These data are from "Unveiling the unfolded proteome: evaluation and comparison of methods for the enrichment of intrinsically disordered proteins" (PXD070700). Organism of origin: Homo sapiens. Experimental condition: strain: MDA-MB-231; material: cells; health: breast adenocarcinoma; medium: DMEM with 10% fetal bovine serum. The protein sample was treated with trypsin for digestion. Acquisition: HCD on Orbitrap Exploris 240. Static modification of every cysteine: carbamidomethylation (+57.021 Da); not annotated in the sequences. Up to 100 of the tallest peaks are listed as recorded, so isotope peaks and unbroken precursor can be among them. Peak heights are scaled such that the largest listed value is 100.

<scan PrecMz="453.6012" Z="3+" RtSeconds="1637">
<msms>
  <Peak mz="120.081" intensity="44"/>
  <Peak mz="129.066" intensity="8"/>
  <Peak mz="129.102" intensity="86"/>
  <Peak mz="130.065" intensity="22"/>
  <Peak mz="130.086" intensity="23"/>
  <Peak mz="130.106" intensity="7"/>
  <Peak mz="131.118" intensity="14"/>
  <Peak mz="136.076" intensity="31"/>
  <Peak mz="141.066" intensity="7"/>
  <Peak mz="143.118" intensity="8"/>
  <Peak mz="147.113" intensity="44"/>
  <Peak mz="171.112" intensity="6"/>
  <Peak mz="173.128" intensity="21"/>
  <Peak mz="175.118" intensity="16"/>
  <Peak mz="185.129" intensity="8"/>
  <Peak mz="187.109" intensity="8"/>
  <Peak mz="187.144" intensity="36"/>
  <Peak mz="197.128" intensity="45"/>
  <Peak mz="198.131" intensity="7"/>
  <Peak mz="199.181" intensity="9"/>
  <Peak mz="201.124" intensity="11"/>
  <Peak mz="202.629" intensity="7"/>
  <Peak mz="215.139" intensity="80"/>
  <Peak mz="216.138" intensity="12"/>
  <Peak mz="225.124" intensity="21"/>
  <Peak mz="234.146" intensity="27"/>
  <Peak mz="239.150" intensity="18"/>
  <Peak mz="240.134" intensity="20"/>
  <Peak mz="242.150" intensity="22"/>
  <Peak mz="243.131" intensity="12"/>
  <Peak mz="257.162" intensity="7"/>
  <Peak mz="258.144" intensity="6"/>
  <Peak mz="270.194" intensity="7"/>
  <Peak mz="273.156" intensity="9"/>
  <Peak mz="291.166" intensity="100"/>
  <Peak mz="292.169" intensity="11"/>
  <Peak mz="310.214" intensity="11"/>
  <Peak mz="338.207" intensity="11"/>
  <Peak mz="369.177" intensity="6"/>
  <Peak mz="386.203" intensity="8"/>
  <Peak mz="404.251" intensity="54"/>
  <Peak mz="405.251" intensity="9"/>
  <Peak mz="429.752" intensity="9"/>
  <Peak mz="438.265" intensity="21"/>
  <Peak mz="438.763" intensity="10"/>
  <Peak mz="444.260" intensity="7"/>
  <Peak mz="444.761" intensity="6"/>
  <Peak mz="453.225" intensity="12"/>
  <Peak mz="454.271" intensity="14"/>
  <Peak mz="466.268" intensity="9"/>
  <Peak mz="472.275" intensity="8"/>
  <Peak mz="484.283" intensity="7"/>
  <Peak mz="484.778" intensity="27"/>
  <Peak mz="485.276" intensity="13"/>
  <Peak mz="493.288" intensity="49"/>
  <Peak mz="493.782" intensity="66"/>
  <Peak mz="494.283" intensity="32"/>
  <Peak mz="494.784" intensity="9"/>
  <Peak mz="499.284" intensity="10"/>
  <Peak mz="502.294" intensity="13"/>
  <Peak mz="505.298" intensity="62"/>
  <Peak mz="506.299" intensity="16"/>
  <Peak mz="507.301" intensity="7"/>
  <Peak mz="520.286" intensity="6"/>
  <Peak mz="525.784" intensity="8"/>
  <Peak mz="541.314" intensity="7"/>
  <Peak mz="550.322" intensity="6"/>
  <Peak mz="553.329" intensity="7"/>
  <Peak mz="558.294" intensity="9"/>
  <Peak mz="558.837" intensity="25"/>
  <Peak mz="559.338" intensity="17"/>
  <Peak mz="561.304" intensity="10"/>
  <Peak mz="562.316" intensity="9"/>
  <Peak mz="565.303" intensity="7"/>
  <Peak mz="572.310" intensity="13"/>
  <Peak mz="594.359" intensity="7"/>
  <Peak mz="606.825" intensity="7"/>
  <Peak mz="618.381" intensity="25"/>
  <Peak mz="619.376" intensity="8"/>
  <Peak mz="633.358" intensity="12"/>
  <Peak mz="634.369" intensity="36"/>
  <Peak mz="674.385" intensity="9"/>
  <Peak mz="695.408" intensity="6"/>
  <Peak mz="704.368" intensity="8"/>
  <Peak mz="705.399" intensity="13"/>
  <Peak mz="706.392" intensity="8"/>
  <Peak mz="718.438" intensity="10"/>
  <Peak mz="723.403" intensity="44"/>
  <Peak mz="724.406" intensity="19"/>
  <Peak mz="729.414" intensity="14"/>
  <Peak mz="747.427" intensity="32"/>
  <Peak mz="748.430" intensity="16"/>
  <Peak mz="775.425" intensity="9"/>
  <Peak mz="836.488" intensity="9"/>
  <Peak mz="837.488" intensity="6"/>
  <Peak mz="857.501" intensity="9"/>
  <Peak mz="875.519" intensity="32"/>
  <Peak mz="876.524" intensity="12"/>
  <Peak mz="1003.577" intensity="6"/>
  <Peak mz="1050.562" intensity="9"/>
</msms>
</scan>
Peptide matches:
* ELIQKELTIGSK, probability 0.99
Modifications: none; Calculated monoisotopic mass: 1357.7817 Da; Precursor error: +0.1 ppm; Explained intensity: 66%; Backbone bonds with an ion: 10 of 11; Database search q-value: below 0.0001; Source protein: Protein S100-A6 (S100A6, P06703); Position in protein: 36-47; Precursor neutral mass: 1357.782 Da
Peak annotations: y1 147.113, y2 234.146, y3 291.166, y4 404.251, y4^2 202.629, y5 505.298, y6 618.381, y7 747.427, y8 875.519, y8^2 438.265, y9 1003.577, y9^2 502.294, y10^2 558.837, b2 243.131, b4 484.283, y1-18 129.102, y1-17 130.086, y2-18 216.138, y3-18 273.156, y7-18 729.414, y8-18 857.501, y8-17^2 429.752, y9-18^2 493.288, y9-17^2 493.782, y10-17^2 550.322, b2-18 225.124, b3-18 338.207, b4-18 466.268, b5-18 594.359, b6-18 723.403, b7-18 836.488, a2 215.139, internal-IG-28 143.118, internal-IG 171.112, internal-KE-18 240.134, internal-IQ 242.150, internal-QK 257.162, internal-KE 258.144, internal-QKE 386.203, internal-KELT 472.275, internal-IQKE 499.284, y1-18 iso1 130.106, y3 iso1 292.169, y4 iso1 405.251, y8^2 iso1 438.763, y9-17^2 iso1 494.283, y9-17^2 iso2 494.784, y5 iso1 506.299, y5 iso2 507.301, y10^2 iso1 559.338, b6-18 iso1 724.406, y7 iso1 748.430, b7-18 iso1 837.488, y8 iso1 876.524